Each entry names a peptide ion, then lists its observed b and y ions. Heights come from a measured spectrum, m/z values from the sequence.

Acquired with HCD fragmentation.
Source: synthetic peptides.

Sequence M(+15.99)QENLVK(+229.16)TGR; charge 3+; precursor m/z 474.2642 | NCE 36
mz:175.1190 int:240 "y1"
mz:232.1404 int:110 "y2"
mz:276.1013 int:120 "b2"
mz:333.1881 int:180 "y3"
mz:345.7266 int:669 "y4²⁺"
mz:395.2608 int:749 "y5²⁺"
mz:405.1439 int:50 "b3"
mz:451.8029 int:400 "y6²⁺"
mz:508.8243 int:949 "y7²⁺"
mz:573.3456 int:999 "y8²⁺"
mz:637.3749 int:250 "y9²⁺"
mz:690.4460 int:50 "y4"
mz:789.5144 int:30 "y5"
mz:1016.6414 int:20 "y7"

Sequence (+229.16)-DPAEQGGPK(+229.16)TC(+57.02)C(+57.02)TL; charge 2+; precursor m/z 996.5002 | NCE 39
mz:345.1971 int:999 "b1"
mz:393.1802 int:10 "y3"
mz:442.2499 int:60 "b2"
mz:513.2870 int:100 "b3"
mz:642.3297 int:140 "b4"
mz:669.8745 int:40 "b9²⁺"
mz:720.3984 int:10 "b10²⁺"
mz:770.3882 int:60 "b5"
mz:827.4097 int:40 "b6"
mz:880.4290 int:20 "b12²⁺"
mz:884.4312 int:50 "b7"
mz:1011.5165 int:10 "y6"
mz:1108.5692 int:70 "y7"
mz:1165.5907 int:50 "y8"
mz:1222.6122 int:60 "y9"
mz:1350.6708 int:20 "y10"
mz:1479.7133 int:10 "y11"
mz:1647.8032 int:40 "y13"

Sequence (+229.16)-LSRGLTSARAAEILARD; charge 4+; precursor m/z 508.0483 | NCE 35
mz:293.6974 int:10 "b3²⁺"
mz:361.1830 int:10 "y3"
mz:391.2418 int:20 "b9³⁺"
mz:474.2671 int:30 "y4"
mz:481.6141 int:30 "b12³⁺"
mz:508.3085 int:999 "b8²⁺"
mz:519.3088 int:20 "b13³⁺"
mz:557.0035 int:30 "b14³⁺"
mz:580.6825 int:20 "b15³⁺"
mz:586.3591 int:20 "b9²⁺"
mz:586.8228 int:20 "y11²⁺"
mz:587.3511 int:40 "y5"
mz:637.3466 int:30 "y12²⁺"
mz:716.3937 int:10 "y6"
mz:722.3994 int:20 "y14²⁺"
mz:858.4680 int:10 "y8"

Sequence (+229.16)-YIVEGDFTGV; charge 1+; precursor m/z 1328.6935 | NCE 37
mz:393.2336 int:999 "b1"
mz:506.3176 int:669 "b2"
mz:605.3860 int:280 "b3"
mz:734.4286 int:170 "b4"
mz:791.4501 int:50 "b5"
mz:906.4770 int:290 "b6"
mz:1053.5454 int:30 "b7"
mz:1211.6146 int:10 "b9"

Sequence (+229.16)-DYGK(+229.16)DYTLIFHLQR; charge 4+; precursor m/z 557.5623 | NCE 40
mz:175.1190 int:200 "y1"
mz:277.1639 int:240 "y4²⁺"
mz:303.1775 int:130 "y2"
mz:345.1971 int:90 "b1"
mz:350.6981 int:60 "y5²⁺"
mz:416.2616 int:370 "y3"
mz:461.7736 int:170 "b4²⁺"
mz:508.2605 int:50 "b2"
mz:519.2870 int:999 "b5²⁺"
mz:553.3205 int:390 "y4"
mz:565.2819 int:20 "b3"
mz:600.8187 int:370 "b6²⁺"
mz:651.3425 int:679 "b7²⁺"
mz:700.3889 int:480 "y5"
mz:707.8846 int:350 "b8²⁺"
mz:764.4266 int:100 "b9²⁺"
mz:813.4730 int:160 "y6"
mz:837.9608 int:10 "b10²⁺"
mz:926.5571 int:60 "y7"
mz:1027.6047 int:20 "y8"

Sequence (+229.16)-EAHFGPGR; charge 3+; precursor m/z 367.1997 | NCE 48
mz:175.1190 int:180 "y1"
mz:232.1404 int:60 "y2"
mz:329.1932 int:60 "y3"
mz:359.2128 int:999 "b1"
mz:386.2146 int:150 "y4"
mz:430.2499 int:300 "b2"
mz:533.2831 int:50 "y5"
mz:567.3088 int:20 "b3"

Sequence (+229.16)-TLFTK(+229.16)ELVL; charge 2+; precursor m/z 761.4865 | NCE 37
mz:231.1703 int:50 "y2"
mz:331.2179 int:370 "b1"
mz:444.3019 int:250 "b2"
mz:525.3416 int:150 "b5²⁺"
mz:589.8629 int:999 "b6²⁺"
mz:591.3704 int:160 "b3"
mz:646.4049 int:919 "b7²⁺"
mz:692.4180 int:80 "b4"
mz:695.9391 int:539 "b8²⁺"
mz:830.5549 int:60 "y5"
mz:931.6025 int:80 "y6"
mz:1078.6710 int:80 "y7"
mz:1178.7185 int:10 "b6"
mz:1191.7550 int:60 "y8"

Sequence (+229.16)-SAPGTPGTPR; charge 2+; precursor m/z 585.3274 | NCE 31
mz:175.1190 int:140 "y1"
mz:272.1717 int:200 "y2"
mz:317.2022 int:420 "b1"
mz:388.2393 int:939 "b2"
mz:527.2936 int:230 "y5"
mz:542.3136 int:90 "b4"
mz:643.3613 int:679 "b5"
mz:685.3628 int:40 "y7"
mz:782.4155 int:999 "y8"
mz:797.4355 int:120 "b7"
mz:853.4526 int:360 "y9"
mz:898.4832 int:539 "b8"

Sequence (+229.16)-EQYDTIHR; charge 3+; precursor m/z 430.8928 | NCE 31
mz:156.5926 int:80 "y2²⁺"
mz:175.1190 int:360 "y1"
mz:213.1346 int:70 "y3²⁺"
mz:263.6584 int:100 "y4²⁺"
mz:312.1779 int:659 "y2"
mz:321.1719 int:50 "y5²⁺"
mz:359.2128 int:330 "b1"
mz:425.2619 int:350 "y3"
mz:487.2714 int:999 "b2"
mz:526.3096 int:529 "y4"
mz:641.3365 int:350 "y5"
mz:650.3347 int:190 "b3"
mz:765.3616 int:370 "b4"
mz:804.3999 int:60 "y6"
mz:866.4093 int:130 "b5"

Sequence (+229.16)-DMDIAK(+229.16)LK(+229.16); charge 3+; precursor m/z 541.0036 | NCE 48
mz:345.1971 int:639 "b1"
mz:376.2757 int:470 "y1"
mz:423.8125 int:20 "y3²⁺"
mz:459.3311 int:40 "y4²⁺"
mz:476.2376 int:120 "b2"
mz:489.3598 int:300 "y2"
mz:515.8730 int:50 "y5²⁺"
mz:566.8254 int:50 "b6²⁺"
mz:591.2646 int:999 "b3"
mz:638.9068 int:20 "y7²⁺"
mz:704.3486 int:190 "b4"
mz:775.3857 int:150 "b5"
mz:846.6177 int:10 "y3"
mz:917.6548 int:20 "y4"

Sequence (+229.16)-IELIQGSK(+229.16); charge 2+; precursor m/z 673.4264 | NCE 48
mz:343.2543 int:420 "b1"
mz:376.2757 int:150 "y1"
mz:463.3078 int:80 "y2"
mz:472.2969 int:999 "b2"
mz:520.3292 int:160 "y3"
mz:585.3809 int:290 "b3"
mz:648.3878 int:80 "y4"
mz:698.4650 int:60 "b4"
mz:761.4719 int:40 "y5"
mz:826.5236 int:20 "b5"
mz:874.5559 int:10 "y6"